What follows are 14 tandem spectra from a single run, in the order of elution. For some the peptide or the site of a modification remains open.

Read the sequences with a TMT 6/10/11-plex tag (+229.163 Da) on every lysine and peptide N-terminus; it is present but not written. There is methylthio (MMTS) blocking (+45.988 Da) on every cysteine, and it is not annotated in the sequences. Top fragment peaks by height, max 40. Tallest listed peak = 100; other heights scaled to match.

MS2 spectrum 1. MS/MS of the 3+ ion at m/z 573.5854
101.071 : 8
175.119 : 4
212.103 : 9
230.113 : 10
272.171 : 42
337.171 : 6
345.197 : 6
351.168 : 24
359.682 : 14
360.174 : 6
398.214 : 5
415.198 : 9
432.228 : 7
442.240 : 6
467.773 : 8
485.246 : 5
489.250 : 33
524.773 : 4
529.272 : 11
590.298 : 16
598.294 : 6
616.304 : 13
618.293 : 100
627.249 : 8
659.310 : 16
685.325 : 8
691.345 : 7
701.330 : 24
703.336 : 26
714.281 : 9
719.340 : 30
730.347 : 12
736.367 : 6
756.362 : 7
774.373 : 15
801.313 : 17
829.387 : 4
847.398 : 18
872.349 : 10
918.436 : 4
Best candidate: DSGETQASSSTS[+79.9663]PR
Reliability: 95%
Mods: phosphorylation on S12
Calculated mass: 1717.7359 Da
Peaks accounted for: [(618.293, "b4"), (272.171, "y2"), (489.250, "b3"), (719.340, "b5"), (703.336, "y7-H3PO4"), (701.330, "b5-H2O"), (847.398, "b6"), (801.313, "y7"), (590.298, "a4"), (774.373, "y8-H3PO4"), (616.304, "y6-H3PO4"), (529.272, "y5-H3PO4"), (230.113, "int(TQ)"), (872.349, "y8"), (212.103, "int(TQ-H2O)"), (714.281, "y6"), (627.249, "y5"), (101.071, "immonium Q"), (432.228, "b2"), (691.345, "a5"), (442.240, "y4-H3PO4"), (345.197, "b1"), (829.387, "b6-H2O"), (175.119, "y1"), (918.436, "b7")]

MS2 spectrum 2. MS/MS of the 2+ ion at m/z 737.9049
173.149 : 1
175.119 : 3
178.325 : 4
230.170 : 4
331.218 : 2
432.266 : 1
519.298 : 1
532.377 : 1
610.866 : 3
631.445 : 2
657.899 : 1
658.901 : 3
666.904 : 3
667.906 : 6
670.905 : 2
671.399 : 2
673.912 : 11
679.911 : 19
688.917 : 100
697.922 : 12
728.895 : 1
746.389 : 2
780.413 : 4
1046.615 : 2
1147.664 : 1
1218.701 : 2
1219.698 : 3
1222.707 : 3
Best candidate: TTSAS[+79.9663]SVKR
Reliability: 50%
Other possibilities: TTSASS[+79.9663]VKR (prob. 45%)
Peaks accounted for (first sequence): [(688.917, "parent-H3PO4(2+)"), (230.170, "cleaved tag"), (175.119, "y1"), (331.218, "b1"), (746.389, "b6-H3PO4"), (1046.615, "y8-H3PO4"), (631.445, "y3"), (728.895, "parent-H2O(2+)"), (432.266, "b2"), (532.377, "y2"), (519.298, "b3")]

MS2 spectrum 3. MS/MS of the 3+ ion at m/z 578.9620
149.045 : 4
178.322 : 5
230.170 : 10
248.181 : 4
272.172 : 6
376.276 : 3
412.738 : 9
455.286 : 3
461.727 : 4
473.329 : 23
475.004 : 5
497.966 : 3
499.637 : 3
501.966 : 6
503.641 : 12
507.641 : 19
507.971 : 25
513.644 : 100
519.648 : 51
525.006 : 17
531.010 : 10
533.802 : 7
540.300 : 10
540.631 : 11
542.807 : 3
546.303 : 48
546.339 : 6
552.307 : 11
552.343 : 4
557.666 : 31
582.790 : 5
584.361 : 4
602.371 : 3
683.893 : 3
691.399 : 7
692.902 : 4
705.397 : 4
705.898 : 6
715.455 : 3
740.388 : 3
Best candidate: RGSRS[+79.9663]S[+79.9663]IEPK
Reliability: 35%
Other possibilities: RGS[+79.9663]RSS[+79.9663]IEPK (prob. 30%); RGS[+79.9663]RS[+79.9663]SIEPK (prob. 25%)
Peaks accounted for (first sequence): [(546.303, "parent-H3PO4(3+)"), (473.329, "y2"), (230.170, "cleaved tag"), (582.790, "b8-H3PO4(2+)"), (461.727, "b6-H3PO4(2+)"), (584.361, "y3-H2O"), (602.371, "y3"), (376.276, "y1"), (715.455, "y4")]

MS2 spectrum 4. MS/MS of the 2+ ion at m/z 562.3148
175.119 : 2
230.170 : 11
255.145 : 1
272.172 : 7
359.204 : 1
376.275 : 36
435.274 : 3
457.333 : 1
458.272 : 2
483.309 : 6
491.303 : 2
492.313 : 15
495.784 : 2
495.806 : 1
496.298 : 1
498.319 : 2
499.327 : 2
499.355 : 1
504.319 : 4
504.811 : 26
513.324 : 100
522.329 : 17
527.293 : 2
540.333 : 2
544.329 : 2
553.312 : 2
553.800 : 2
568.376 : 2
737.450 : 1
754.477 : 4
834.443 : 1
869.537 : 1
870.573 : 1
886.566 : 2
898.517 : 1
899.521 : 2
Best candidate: IRS[+79.9663]VSPR
Reliability: 99%
Mods: phosphorylation on S3
Calculated mass: 1122.6113 Da
Peaks accounted for: [(513.324, "parent-H3PO4(2+)"), (230.170, "cleaved tag"), (272.172, "y2"), (754.477, "b5-H3PO4"), (175.119, "y1"), (458.272, "y4"), (527.293, "y5-H3PO4"), (553.800, "parent-NH3(2+)"), (568.376, "b3-H3PO4"), (553.312, "parent-H2O(2+)"), (255.145, "y2-NH3"), (499.355, "b2"), (834.443, "b5-H2O"), (359.204, "y3")]

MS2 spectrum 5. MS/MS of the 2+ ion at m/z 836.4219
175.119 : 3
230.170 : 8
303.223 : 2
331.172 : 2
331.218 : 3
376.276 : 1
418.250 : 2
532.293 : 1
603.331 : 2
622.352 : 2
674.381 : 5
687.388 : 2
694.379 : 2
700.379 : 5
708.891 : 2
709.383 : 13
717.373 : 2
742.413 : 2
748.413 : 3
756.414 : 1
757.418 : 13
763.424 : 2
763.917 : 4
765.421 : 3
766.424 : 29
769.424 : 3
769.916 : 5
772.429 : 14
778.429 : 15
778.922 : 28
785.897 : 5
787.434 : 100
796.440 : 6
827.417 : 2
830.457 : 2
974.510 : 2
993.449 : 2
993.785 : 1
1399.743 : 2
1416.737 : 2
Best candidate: TSGGAGGLGSLRSS[+79.9663]R
Reliability: 60%
Other possibilities: TSGGAGGLGSLRS[+79.9663]SR (prob. 40%)
Peaks accounted for (first sequence): [(787.434, "parent-H3PO4(2+)"), (230.170, "cleaved tag"), (700.379, "b14-H3PO4(2+)"), (331.218, "b1"), (175.119, "y1"), (974.510, "b10"), (1399.743, "b14-H3PO4"), (717.373, "b7"), (303.223, "a1"), (622.352, "b12(2+)"), (830.457, "b8"), (687.388, "y6-H3PO4"), (827.417, "parent-H2O(2+)"), (418.250, "b2"), (331.172, "y3-H3PO4"), (603.331, "b5"), (532.293, "b4")]

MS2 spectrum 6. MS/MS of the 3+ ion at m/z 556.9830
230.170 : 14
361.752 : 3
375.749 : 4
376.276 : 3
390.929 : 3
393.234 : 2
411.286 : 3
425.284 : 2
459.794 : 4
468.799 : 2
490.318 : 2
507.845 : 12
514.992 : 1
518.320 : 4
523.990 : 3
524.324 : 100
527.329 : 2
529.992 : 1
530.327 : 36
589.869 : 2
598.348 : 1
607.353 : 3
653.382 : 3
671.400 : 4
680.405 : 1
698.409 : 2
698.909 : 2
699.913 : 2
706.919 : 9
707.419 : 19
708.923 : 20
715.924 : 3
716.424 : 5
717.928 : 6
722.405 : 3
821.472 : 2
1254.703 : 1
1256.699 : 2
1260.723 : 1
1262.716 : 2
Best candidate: YKVS[+79.9663]YNK
Reliability: 99%
Mods: phosphorylation on S4
Calculated mass: 1667.9256 Da
Peaks accounted for: [(524.324, "parent-H3PO4(3+)"), (230.170, "cleaved tag"), (459.794, "b4-H3PO4(2+)"), (375.749, "b2(2+)"), (653.382, "y3"), (722.405, "y4-H3PO4"), (376.276, "y1"), (589.869, "y6-H3PO4(2+)"), (425.284, "b3(2+)"), (821.472, "y5-H3PO4"), (393.234, "b1"), (490.318, "y2"), (598.348, "b6-H3PO4(2+)")]

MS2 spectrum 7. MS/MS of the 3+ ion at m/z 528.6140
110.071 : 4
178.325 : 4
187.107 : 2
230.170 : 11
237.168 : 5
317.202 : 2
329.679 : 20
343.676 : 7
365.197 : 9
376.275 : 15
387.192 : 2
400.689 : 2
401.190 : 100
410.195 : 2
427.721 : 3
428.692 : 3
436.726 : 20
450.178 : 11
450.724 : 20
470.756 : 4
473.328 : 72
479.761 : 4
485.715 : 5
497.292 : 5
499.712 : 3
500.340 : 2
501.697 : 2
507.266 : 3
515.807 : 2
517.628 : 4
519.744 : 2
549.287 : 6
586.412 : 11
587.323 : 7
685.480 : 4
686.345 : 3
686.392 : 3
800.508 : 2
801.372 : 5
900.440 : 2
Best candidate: SYS[+79.9663]HDVLPK
Reliability: 95%
Mods: phosphorylation on S3
Calculated mass: 1582.8162 Da
Peaks accounted for: [(401.190, "b5-H3PO4(2+)"), (473.328, "y2"), (450.724, "b6-H3PO4(2+)"), (376.275, "y1"), (230.170, "cleaved tag"), (586.412, "y3"), (450.178, "b5(2+)"), (343.676, "b4-H3PO4(2+)"), (549.287, "b3-H3PO4"), (237.168, "y2(2+)"), (801.372, "b5-H3PO4"), (110.071, "immonium H"), (685.480, "y4"), (686.345, "b4-H3PO4"), (499.712, "b6(2+)"), (507.266, "b7-H3PO4(2+)"), (800.508, "y5"), (900.440, "b6-H3PO4"), (317.202, "b1")]

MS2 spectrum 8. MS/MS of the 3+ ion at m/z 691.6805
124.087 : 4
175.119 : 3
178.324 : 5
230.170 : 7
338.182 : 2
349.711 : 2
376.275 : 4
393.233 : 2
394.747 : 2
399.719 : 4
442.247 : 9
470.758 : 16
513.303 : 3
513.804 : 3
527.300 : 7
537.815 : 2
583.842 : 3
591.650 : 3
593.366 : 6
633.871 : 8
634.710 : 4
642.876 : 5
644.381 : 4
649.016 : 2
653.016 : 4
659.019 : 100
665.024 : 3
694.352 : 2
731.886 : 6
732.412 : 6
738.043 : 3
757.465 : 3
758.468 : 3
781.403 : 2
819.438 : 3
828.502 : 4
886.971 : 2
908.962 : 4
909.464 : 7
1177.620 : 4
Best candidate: GPEERPSSVLSSLS[+79.9663]YR
Reliability: 30%
Other possibilities: GPEERPSSVLS[+79.9663]SLSYR (prob. 25%); GPEERPSSVLSS[+79.9663]LSYR (prob. 20%); GPEERPSS[+79.9663]VLSSLSYR (prob. 5%)
Peaks accounted for (first sequence): [(659.019, "parent-H3PO4(3+)"), (230.170, "cleaved tag"), (731.886, "y13-H3PO4(2+)"), (1177.620, "y11-H3PO4"), (399.719, "b5(2+)"), (175.119, "y1"), (819.438, "b14-H3PO4(2+)"), (338.182, "y2"), (694.352, "y6-H3PO4"), (781.403, "b5-NH3")]

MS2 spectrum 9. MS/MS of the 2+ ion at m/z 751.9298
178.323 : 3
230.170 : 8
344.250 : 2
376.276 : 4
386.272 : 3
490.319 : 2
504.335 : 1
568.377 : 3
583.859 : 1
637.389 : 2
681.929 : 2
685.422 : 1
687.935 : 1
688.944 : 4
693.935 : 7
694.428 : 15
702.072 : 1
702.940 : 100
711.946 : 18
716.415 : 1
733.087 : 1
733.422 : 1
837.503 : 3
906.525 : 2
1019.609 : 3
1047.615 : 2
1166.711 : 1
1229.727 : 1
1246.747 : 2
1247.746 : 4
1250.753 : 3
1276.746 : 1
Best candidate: RLS[+79.9663]SLFNK
Reliability: 95%
Mods: phosphorylation on S3
Calculated mass: 1501.8424 Da
Peaks accounted for: [(702.940, "parent-H3PO4(2+)"), (230.170, "cleaved tag"), (376.276, "y1"), (568.377, "b3-H3PO4"), (837.503, "y5"), (386.272, "b1"), (1019.609, "y7-H3PO4"), (637.389, "y3"), (906.525, "y6-H3PO4"), (490.319, "y2")]

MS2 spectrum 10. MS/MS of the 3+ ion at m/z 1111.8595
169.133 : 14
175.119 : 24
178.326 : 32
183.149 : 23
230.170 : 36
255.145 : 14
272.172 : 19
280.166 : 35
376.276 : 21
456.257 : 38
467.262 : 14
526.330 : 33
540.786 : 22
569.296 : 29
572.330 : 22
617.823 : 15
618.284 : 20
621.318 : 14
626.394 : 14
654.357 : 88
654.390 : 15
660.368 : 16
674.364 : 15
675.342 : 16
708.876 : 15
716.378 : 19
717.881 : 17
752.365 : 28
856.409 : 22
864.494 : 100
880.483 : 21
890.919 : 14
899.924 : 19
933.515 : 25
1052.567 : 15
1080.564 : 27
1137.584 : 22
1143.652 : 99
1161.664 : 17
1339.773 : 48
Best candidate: RAS[+79.9663]GAPEAEGPLSCQSPVPIS[+79.9663]PLPTPSPR
Reliability: 99%
Mods: phosphorylation on S3 and phosphorylation on S21
Calculated mass: 3332.5539 Da
Peaks accounted for: [(864.494, "y8"), (1143.652, "y11-H3PO4"), (654.357, "y6"), (1339.773, "y13-H3PO4"), (456.257, "y4"), (230.170, "cleaved tag"), (526.330, "b3-H3PO4"), (569.296, "b10-H3PO4(2+)"), (752.365, "b5"), (1080.564, "b9-H3PO4"), (933.515, "y9-H3PO4"), (175.119, "y1"), (572.330, "y11-H3PO4(2+)"), (1137.584, "b10-H3PO4"), (856.409, "b15-H3PO4(2+)"), (540.786, "b9-H3PO4(2+)"), (880.483, "b7-H3PO4"), (618.284, "b10(2+)"), (899.924, "b16-H3PO4(2+)"), (272.172, "y2"), (717.881, "b13-H3PO4(2+)"), (617.823, "b11-H3PO4(2+)"), (674.364, "b12-H3PO4(2+)"), (654.390, "b5-H3PO4"), (255.145, "y2-NH3"), (467.262, "y9-H3PO4(2+)"), (621.318, "y11(2+)")]

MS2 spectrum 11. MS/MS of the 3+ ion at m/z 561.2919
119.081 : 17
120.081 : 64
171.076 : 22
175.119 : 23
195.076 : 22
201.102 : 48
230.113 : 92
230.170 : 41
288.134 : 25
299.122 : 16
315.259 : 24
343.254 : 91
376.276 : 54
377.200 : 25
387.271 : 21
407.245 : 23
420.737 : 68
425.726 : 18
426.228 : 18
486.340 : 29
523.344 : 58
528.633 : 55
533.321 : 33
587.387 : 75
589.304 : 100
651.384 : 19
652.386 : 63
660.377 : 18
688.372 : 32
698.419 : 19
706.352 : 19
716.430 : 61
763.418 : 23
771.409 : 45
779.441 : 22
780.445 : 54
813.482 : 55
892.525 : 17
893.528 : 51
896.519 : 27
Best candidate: IPCVT[+79.9663]PETVVIR
Reliability: 99%
Mods: phosphorylation on T5
Calculated mass: 1680.8547 Da
Peaks accounted for: [(589.304, "b3"), (343.254, "b1"), (587.387, "y5"), (716.430, "y6"), (528.633, "parent-H3PO4(3+)"), (813.482, "y7"), (771.409, "b5-H3PO4"), (230.170, "cleaved tag"), (688.372, "b4"), (486.340, "y4"), (896.519, "y8-H3PO4"), (315.259, "a1"), (175.119, "y1"), (407.245, "y7(2+)"), (387.271, "y3"), (698.419, "y6-H2O"), (660.377, "a4")]

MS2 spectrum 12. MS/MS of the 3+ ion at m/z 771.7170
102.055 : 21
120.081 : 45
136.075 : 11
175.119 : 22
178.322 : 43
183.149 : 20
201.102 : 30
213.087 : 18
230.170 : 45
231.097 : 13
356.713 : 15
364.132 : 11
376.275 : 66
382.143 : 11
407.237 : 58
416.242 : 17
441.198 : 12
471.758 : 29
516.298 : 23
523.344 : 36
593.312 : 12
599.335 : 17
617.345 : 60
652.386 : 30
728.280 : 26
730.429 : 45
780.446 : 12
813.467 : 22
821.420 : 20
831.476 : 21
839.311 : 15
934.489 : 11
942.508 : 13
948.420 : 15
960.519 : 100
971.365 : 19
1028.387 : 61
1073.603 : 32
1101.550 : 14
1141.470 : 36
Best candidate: TNATITELVIGNEYY[+79.9663]FR
Reliability: 55%
Other possibilities: TNATITELVIGNEY[+79.9663]YFR (prob. 45%)
Peaks accounted for (first sequence): [(960.519, "b7"), (1028.387, "y7"), (617.345, "b4"), (230.170, "cleaved tag"), (730.429, "b5"), (120.081, "immonium F"), (1141.470, "y8"), (1073.603, "b8"), (728.280, "y4"), (516.298, "b3"), (175.119, "y1"), (813.467, "b6-H2O"), (831.476, "b6"), (102.055, "immonium E"), (971.365, "y6"), (213.087, "int(TE-H2O)"), (599.335, "b4-H2O"), (839.311, "y5-H2O"), (942.508, "b7-H2O"), (231.097, "int(TE)"), (136.075, "immonium Y")]

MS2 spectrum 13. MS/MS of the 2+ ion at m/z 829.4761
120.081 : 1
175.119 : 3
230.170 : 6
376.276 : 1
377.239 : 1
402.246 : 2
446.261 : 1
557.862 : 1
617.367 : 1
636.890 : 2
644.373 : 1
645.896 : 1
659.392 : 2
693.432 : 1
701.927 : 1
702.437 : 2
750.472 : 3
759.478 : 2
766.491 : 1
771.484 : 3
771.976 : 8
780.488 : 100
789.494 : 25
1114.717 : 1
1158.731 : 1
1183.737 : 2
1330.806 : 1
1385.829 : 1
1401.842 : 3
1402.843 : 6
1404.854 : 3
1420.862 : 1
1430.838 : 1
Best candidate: FS[+79.9663]KILENLR
Reliability: 99%
Mods: phosphorylation on S2
Calculated mass: 1656.9370 Da
Peaks accounted for: [(780.488, "parent-H3PO4(2+)"), (230.170, "cleaved tag"), (175.119, "y1"), (402.246, "y3"), (636.890, "b7-H3PO4(2+)"), (1183.737, "y8-H3PO4"), (1114.717, "y7"), (446.261, "b2-H3PO4"), (120.081, "immonium F"), (377.239, "b1"), (1158.731, "b6-H3PO4"), (644.373, "y5"), (693.432, "b8-H3PO4(2+)"), (557.862, "y7(2+)")]

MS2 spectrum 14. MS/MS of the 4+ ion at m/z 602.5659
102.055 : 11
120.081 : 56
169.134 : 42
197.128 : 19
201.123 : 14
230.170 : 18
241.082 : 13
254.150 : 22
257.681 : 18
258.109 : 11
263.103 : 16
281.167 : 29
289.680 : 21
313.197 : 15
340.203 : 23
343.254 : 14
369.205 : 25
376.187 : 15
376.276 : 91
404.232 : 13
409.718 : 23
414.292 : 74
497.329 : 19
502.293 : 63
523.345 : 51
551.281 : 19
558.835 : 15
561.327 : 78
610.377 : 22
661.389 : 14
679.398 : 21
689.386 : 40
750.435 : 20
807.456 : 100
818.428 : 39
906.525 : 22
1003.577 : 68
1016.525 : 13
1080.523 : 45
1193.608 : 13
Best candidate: LAMQEFMILPVGAS[+79.9663]SFK
Reliability: 85%
Mods: phosphorylation on S14
Calculated mass: 2406.2498 Da
Peaks accounted for: [(807.456, "y6-H3PO4"), (376.276, "y1"), (414.292, "b2"), (1003.577, "y8-H3PO4"), (502.293, "y8-H3PO4(2+)"), (120.081, "immonium F"), (523.345, "y2"), (169.134, "int(PV-CO)"), (340.203, "y4-H3PO4(2+)"), (610.377, "y3"), (906.525, "y7-H3PO4"), (254.150, "int(PVG)"), (679.398, "y4-H3PO4"), (750.435, "y5-H3PO4"), (551.281, "y8(2+)"), (197.128, "int(PV)"), (230.170, "cleaved tag"), (558.835, "y9-H3PO4(2+)"), (343.254, "b1"), (404.232, "y6-H3PO4(2+)"), (102.055, "immonium E"), (258.109, "int(QE)")]

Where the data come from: The biological material was derived from Mus musculus. Sample conditions: strain: C57BL/6J; material: quadriceps muscle; extract: TiO2 phosphopeptide enrichment (acetyl-lysine flow-through); sex: male; mixed groups: young, aged, aged + Corylin, pooled reference. The sample was digested using trypsin. MS/MS acquired on Orbitrap Fusion Lumos.